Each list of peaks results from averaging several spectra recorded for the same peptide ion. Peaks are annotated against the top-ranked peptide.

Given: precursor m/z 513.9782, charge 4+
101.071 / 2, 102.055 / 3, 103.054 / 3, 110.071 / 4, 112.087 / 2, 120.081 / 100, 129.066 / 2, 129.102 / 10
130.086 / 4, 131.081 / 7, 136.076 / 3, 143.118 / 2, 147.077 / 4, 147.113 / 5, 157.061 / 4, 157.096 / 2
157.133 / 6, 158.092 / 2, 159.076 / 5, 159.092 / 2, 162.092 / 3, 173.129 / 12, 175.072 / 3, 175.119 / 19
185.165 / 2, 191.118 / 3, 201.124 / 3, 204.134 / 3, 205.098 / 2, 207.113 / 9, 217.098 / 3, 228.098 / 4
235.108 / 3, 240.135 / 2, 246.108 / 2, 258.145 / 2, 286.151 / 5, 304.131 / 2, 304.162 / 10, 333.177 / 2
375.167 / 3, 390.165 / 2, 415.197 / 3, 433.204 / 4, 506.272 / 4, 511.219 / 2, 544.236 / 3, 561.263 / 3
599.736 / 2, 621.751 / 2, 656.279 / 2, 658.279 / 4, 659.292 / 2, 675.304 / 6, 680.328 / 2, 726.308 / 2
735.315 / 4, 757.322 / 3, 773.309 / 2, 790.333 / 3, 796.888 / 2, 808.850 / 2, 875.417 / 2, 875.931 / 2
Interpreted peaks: Imm-Q (101.071), Imm-E (102.055), Imm-R-NH3 (112.087), Imm-F (120.081), internal SA-CO (131.081), internal SS-CO (147.077), internal SS-H2O (157.061), y1-NH3 (158.092), internal SA (159.076), internal SS (175.072), y1 (175.119), a2 (207.113), internal SSA-H2O (228.098), b2 (235.108), internal SSA (246.108), y2-H2O (286.151), b3-H2O (304.131), y2 (304.162), b4-H2O (375.167), y3-H2O (415.197), y3 (433.204), y4-NH3 (544.236), y4 (561.263), y10^2+ (621.751), y5-NH3 (658.279), y5-NH3 iso1 (659.292), y5 (675.304), y6-NH3 (773.309), y6 (790.333)
Likeliest peptide: FSSAFSALAETLDNQEER plus a potassium ion in place of a proton (+37.956 Da), site not determined (almost certain)

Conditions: The analysed material came from Escherichia coli. Which fragmentation method? HCD.